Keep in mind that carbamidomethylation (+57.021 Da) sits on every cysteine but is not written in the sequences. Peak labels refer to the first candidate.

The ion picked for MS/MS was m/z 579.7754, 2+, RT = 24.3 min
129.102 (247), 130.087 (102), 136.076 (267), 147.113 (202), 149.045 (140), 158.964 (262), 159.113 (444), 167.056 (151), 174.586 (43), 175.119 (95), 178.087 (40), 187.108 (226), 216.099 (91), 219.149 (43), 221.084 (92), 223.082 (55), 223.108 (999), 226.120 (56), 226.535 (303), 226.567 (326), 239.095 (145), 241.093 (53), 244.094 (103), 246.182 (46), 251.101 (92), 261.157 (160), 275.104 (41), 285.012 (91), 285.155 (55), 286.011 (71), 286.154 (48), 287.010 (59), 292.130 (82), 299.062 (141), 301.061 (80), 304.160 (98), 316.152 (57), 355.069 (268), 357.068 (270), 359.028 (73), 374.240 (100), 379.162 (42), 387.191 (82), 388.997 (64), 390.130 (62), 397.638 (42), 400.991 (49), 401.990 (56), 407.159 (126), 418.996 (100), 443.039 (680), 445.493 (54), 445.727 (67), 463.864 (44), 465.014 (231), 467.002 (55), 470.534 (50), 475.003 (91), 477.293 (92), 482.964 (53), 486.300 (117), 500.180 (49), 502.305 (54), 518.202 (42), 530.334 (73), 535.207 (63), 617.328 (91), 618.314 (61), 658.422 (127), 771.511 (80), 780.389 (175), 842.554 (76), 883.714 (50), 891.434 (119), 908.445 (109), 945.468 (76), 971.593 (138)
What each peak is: [(147.113, "y1 +K"), (261.157, "y2 +N"), (374.240, "y3 +I"), (502.305, "y4 +Q"), (617.328, "y5 +D"), (780.389, "y6 +Y"), (908.445, "y7 +Q"), (251.101, "b2 +SY"), (379.162, "b3 +Q"), (129.102, "y1-H2O"), (130.087, "y1-NH3"), (891.434, "y7-NH3"), (445.727, "y7-H2O++"), (223.108, "a2"), (407.159, "QYD internal"), (136.076, "immonium Y")]
Suggested sequence: SYQYDQINK
Probability correct: 0.99
Runners-up: none close
PTMs: none | Formula: C51H75N13O18 | Monoisotopic mass: 1157.5353 Da | Share of listed intensity explained: 30% | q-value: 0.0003 | Order not shown by the fragments: S1-Y2
Looks chimeric with: SVEALKGVQVK/2 at m/z 579.35, with b2 187.108, y2 246.182, b3 316.152, b4 387.191, y5 530.334, y6 658.422, y7 771.511, y9 971.593

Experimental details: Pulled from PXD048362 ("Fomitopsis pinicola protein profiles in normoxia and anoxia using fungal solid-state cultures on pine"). The analysed material came from Fomitopsis pinicola. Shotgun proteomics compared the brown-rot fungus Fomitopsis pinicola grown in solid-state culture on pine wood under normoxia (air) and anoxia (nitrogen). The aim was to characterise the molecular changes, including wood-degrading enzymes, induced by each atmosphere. Peptides were generated by digestion with trypsin. Source instrument: Orbitrap Exploris 480.